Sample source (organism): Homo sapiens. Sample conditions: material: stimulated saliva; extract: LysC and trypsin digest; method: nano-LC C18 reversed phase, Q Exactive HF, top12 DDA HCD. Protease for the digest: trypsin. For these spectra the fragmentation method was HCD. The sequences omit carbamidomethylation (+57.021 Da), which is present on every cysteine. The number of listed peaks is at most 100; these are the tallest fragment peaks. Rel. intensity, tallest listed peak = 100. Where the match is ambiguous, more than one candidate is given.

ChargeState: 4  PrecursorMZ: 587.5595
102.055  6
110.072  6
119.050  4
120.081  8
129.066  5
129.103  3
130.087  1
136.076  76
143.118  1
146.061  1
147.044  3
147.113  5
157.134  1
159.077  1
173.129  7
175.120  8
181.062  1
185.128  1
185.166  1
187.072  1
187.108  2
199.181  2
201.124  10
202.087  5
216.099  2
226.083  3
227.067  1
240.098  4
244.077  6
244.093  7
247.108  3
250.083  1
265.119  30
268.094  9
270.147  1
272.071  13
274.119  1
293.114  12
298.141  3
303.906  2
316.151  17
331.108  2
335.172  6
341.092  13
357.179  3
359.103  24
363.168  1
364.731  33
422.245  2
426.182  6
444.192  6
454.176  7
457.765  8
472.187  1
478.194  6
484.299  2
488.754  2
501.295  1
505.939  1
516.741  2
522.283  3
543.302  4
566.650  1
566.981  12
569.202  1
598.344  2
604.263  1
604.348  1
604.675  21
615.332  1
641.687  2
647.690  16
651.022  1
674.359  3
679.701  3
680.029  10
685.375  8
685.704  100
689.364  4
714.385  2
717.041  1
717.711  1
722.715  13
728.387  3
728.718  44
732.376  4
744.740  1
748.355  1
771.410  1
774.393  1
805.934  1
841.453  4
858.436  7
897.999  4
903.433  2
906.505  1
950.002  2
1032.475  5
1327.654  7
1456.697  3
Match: YENELALRQ(deam)SVEADINGLRR, 0.50; or YENELALRQSVEADINGLRR as its M+1 isotope, 0.35; or YEN(deam)ELALRQSVEADINGLRR, 0.15
Protein: Keratin, type I cytoskeletal 13 (KRT13, P13646)
Protein's organism: Homo sapiens
Identified fragments (first sequence):
- y18+++, 685.70
- Imm-Y, 136.08
- y19+++, 728.72
- y6++, 364.73
- a2+, 265.12
- y16+++, 604.68
- Q(deam)SV internal, 316.15
- y17+++, 647.69
- y15+++, 566.98
- b2+, 293.11
- y8++, 457.77
- y1+, 175.12
- EN internal, 244.09
- Imm-E, 102.06
- y15-NH3++, 841.45
- y16-NH3++, 898.00
- y14+++, 543.30
- NEL internal, 357.18
- EN-H2O internal, 226.08
- Q(deam)SV-H2O internal, 298.14
- y9++, 522.28
- EN-CO internal, 216.10
- SV internal, 187.11
- y5-NH3+, 598.34
- y7++, 422.25
- y4-NH3+, 484.30
- LA-CO internal, 157.13
- AD internal, 187.07
- y16++, 906.51
- y11++, 615.33
- LA internal, 185.13
- AD-CO internal, 159.08
- y14-NH3++, 805.93